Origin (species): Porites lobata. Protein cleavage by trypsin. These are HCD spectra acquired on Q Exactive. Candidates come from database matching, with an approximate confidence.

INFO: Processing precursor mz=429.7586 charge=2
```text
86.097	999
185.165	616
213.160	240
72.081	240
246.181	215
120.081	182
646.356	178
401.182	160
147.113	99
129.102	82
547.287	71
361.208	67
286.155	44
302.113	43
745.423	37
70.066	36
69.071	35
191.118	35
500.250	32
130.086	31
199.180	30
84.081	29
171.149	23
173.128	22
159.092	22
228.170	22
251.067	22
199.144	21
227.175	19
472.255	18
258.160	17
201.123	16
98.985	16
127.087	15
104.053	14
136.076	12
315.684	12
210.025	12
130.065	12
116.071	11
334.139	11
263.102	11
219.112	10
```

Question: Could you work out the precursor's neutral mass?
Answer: Take the m/z, subtract 1.00728, multiply what remains by 2, and you get 857.503 Da.

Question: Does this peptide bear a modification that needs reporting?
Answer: No, none to report.

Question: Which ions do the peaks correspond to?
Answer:
L/I immonium	86.097
a2	185.165
b2	213.160
V immonium	72.081
y2	246.181
y5	646.356
internal VWD	401.182
y1	147.113
y1-H2O	129.102
y4	547.287
y3	361.208
internal VW	286.155
internal WD	302.113
y6	745.423
internal VVWD	500.250
y1-NH3	130.086
K-NH3 immonium	84.081
internal VV-CO	171.149
W immonium	159.092
y2-H2O	228.170
internal VV	199.144
internal VW-CO	258.160

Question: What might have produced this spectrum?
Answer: IVVWDVK 0.99

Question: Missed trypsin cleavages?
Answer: Missed sites: 0.

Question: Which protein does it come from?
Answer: Cilia- and flagella-associated protein 52 (PLOB_00035883, A0ABN8P3G6), residues 155 to 161; number of other genes with the same peptide: 1.